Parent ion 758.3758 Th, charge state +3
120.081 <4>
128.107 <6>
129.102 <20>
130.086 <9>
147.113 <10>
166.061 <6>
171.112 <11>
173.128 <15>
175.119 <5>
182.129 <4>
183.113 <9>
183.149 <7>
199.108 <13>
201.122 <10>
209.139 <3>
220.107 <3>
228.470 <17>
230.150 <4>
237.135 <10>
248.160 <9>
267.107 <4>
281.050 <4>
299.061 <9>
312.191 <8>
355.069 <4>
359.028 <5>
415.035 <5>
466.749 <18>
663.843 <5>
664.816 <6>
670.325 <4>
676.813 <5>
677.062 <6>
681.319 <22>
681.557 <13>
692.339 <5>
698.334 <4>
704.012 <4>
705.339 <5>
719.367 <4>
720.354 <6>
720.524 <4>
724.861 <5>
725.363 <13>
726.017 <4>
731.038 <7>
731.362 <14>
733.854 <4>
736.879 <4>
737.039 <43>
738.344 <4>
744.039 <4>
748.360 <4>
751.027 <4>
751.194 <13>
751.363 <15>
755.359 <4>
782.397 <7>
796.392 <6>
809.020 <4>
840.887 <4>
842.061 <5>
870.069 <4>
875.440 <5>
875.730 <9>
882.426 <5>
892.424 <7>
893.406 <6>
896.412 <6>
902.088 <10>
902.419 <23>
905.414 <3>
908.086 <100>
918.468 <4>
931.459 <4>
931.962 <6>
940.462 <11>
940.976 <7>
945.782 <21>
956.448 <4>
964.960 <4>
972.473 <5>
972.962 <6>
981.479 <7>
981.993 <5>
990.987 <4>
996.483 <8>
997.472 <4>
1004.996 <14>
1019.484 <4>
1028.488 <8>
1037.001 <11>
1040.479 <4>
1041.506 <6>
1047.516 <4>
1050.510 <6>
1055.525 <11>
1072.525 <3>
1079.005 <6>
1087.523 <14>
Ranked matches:
* VTEGQQERLERQHWTM(ox)TK	0.90
Modifications: oxidation on M16
Elemental formula: C95H153N31O32S
Precursor mass error: +1.6 ppm
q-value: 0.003
Measured neutral mass: 2272.106 Da
Order not shown by the fragments: G4-R11, Q12-H13, W14-M16
Fragment assignments: 129.102 (y1-H2O), 130.086 (y1-NH3), 147.113 (y1), 173.128 (a2), 183.113 (b2-H2O), 201.122 (b2), 230.150 (y2-H2O), 248.160 (y2), 663.843 (b11++), 664.816 (y10-NH3++), 719.367 (b12-NH3++), 737.039 (precursor-CH4SO+++), 796.392 (b13++), 931.459 (b15-NH3++), 931.962 (b15-NH3++ isotope), 972.473 (y15++), 1004.996 (y16-CH4SO++), 1028.488 (y16-NH3++), 1037.001 (y16++), 1055.525 (y17-CH4SO++), 1079.005 (y17-NH3++), 1087.523 (y17++)

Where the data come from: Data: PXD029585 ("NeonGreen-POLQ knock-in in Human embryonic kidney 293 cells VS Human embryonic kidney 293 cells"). Material from Homo sapiens was analysed. The sample: strain: HEK-293T; material: nuclear extract; extract: mNeonGreen-Trap immunoprecipitation. The enzyme used for digestion was trypsin. Mass spectrometer: Orbitrap Exploris 480. Fragmentation method: HCD.